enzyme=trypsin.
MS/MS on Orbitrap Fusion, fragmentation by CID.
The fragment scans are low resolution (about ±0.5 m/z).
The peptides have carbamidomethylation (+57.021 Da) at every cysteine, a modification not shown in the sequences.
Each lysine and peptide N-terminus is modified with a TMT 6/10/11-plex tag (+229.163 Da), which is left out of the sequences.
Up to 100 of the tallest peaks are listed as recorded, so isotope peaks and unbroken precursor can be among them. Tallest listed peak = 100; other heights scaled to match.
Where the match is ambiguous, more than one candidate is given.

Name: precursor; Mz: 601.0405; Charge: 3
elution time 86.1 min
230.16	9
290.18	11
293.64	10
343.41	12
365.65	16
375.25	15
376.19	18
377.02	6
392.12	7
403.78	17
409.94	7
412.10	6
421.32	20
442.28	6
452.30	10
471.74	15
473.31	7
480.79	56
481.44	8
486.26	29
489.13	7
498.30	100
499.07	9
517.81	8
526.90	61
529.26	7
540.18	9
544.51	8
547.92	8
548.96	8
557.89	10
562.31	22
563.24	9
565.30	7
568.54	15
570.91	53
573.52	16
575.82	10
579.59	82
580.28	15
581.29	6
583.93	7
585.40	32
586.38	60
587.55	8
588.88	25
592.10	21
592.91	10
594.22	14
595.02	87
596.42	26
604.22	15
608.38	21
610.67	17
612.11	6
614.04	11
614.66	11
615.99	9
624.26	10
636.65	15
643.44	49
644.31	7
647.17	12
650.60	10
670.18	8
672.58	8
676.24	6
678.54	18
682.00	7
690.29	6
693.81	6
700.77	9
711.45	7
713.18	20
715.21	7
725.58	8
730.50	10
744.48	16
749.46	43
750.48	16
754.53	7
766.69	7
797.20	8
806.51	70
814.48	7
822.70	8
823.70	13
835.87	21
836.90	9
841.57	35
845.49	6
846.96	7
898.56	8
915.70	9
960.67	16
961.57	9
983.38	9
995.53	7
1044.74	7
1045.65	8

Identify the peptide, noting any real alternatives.
LVHVAGPGPTGPIK
Posterior probability: 99%

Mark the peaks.
290.18 b3++ | 375.25 b5++ | 376.19 y1 | 377.02 y1 isotope | 403.78 b6++ | 421.32 y6++ | 442.28 b2 | 452.30 b7++ | 480.79 b8++ | 498.30 y8++ | 526.90 y9++ | 529.26 b9++ | 562.31 y10++ | 570.91 b10-H2O++ | 586.38 y3 | 587.55 y3 isotope | 595.02 p-H2O+++ | 608.38 b11++ | 612.11 y11++ | 643.44 y4 | 644.31 y4 isotope | 678.54 b4 | 744.48 y5 | 749.46 b5 | 750.48 b5 isotope | 806.51 b6 | 841.57 y6 | 898.56 y7 | 960.67 b8 | 961.57 b8 isotope | 995.53 y8

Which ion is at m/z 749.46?
At m/z 749.46 the ion is b5, which denotes the first 5 residues (LVHVA), charge 1+.

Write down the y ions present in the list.
y1, y3, y4, y5, y6, y7, y8, y9, y10 and y11.